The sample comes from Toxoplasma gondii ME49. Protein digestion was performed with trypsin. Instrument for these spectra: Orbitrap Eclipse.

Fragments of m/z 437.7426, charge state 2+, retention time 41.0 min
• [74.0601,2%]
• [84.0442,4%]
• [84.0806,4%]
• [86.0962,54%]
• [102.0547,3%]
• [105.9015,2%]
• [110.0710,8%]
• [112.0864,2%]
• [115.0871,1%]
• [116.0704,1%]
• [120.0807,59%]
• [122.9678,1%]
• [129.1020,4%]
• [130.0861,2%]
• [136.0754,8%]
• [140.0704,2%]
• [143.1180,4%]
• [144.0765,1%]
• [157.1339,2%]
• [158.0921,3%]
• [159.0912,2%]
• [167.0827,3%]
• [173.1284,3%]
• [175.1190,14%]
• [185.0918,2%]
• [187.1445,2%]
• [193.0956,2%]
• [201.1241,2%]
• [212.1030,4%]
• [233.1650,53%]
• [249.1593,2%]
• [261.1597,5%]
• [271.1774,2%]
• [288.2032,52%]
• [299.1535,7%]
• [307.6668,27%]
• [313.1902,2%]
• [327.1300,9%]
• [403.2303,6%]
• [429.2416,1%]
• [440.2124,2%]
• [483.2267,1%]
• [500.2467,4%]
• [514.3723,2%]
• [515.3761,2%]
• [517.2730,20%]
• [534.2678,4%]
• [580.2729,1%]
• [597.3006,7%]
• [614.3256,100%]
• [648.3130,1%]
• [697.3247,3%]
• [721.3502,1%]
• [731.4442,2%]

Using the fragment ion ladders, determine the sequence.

The precursor ion (m/z 437.7426, charge 2+) has a neutral mass of 873.471 Da.

Beginning at water plus a proton (19.018), read the y ions from the C-terminus:
y1 175.1190: +156.1012 = R
y2 288.2032: +113.0842 = L/I
y3 403.2303: +115.0271 = D
y4 517.2730: +114.0427 = N
y5 614.3256: +97.0526 = P
Last y -> MH+ (whole peptide): 260.15 = perhaps F + L/I (order unknown)

Combined: <gap 260.15>PNDLR. These steps give only the mass of each gap. L = Leu or Ile.

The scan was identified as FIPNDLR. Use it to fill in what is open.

FI weighs 260.152, for the gap of 260.15.
Peptide mass: 873.471 Da (calculated).

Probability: 99%
Peak identities:
175.1190 → y1
288.2032 → y2
403.2303 → y3
517.2730 → y4
614.3256 → y5
307.6668 → y5++
261.1597 → b2
158.0921 → y1-NH3
271.1774 → y2-NH3
500.2467 → y4-NH3
597.3006 → y5-NH3
299.1535 → y5-NH3++
233.1650 → a2
212.1030 → int(PN)
327.1300 → int(PND)
440.2124 → int(IPND)
86.0962 → immonium L/I
112.0864 → immonium R-NH3
120.0807 → immonium F